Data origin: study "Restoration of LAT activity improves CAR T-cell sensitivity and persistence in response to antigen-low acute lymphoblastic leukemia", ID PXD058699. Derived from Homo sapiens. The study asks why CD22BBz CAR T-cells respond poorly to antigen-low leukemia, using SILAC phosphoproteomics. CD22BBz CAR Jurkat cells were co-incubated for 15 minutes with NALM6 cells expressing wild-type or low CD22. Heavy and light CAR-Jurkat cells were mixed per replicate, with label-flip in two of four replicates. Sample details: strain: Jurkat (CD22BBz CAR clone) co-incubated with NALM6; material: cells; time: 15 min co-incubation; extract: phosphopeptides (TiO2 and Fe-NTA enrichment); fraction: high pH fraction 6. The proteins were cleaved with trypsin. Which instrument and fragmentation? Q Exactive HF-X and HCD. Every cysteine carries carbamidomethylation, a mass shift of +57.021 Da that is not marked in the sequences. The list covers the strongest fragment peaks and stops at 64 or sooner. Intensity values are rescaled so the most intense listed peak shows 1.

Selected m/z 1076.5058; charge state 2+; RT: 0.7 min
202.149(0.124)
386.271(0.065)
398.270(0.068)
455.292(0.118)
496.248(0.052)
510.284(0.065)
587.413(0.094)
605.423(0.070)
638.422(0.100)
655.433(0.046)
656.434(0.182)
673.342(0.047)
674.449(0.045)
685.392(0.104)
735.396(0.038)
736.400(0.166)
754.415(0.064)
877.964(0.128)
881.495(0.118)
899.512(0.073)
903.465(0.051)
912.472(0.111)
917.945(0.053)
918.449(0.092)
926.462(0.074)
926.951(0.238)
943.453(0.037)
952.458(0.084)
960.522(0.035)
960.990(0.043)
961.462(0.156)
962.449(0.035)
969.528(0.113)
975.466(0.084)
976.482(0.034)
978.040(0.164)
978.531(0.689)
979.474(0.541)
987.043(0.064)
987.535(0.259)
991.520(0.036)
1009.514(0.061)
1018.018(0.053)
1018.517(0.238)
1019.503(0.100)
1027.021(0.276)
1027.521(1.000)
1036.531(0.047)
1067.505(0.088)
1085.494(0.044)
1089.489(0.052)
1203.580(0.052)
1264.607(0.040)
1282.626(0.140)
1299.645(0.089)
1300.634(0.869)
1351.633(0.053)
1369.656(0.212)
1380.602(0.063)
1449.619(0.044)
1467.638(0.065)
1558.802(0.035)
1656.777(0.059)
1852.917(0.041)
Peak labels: y5 (510.28), y6 (673.34), y9 (918.45), y10 (1019.50), y12 (1203.58), y13 (1300.63), y14 (1467.64), y16 (1656.78), y18 (1852.92), y18++ (926.95), b4 (496.25), b6 (685.39), y13-H2O (1282.63), y14-H3PO4 (1369.66), y14-H2O (1449.62), y16-H3PO4 (1558.80), y18-H3PO4++ (877.96), y18-H2O++ (917.95), y19-H3PO4++ (961.46), b2-H3PO4 (202.15), b4-H3PO4 (398.27), b5-H3PO4 (455.29), b6-H3PO4 (587.41), b7-H3PO4 (754.42), b19-H3PO4++ (952.46), prec-H3PO4++ (1027.52), prec-H2O++ (1067.51), internal-PVGK[Label:2H(4)] (386.27)
Match: K[Label:2H(4)]S[Phospho]PVGK[Label:2H(4)]S[Phospho]PPSTGSTYGSSQK[Label:2H(4)]
Confidence in the match: strong, 85%
Also possible: K[Label:2H(4)]S[Phospho]PVGK[Label:2H(4)]SPPS[Phospho]TGSTYGSSQK[Label:2H(4)] (very weak, 5%)
Modified residues: a SILAC label on K1, phosphorylation on S2, a SILAC label on K6, phosphorylation on S7 and a SILAC label on K20 | Elemental formula: C84H128[2H]12N24O37P2 | Precursor mass error: -3.2 ppm | Explained intensity: 50% | Bonds covered: 9 of 19 | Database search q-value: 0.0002 | Protein: Thyroid hormone receptor-associated protein 3 (THRAP3, Q9Y2W1) | Protein positions: 314-333 | Taxon: Homo sapiens | Neutral mass: 2150.997 Da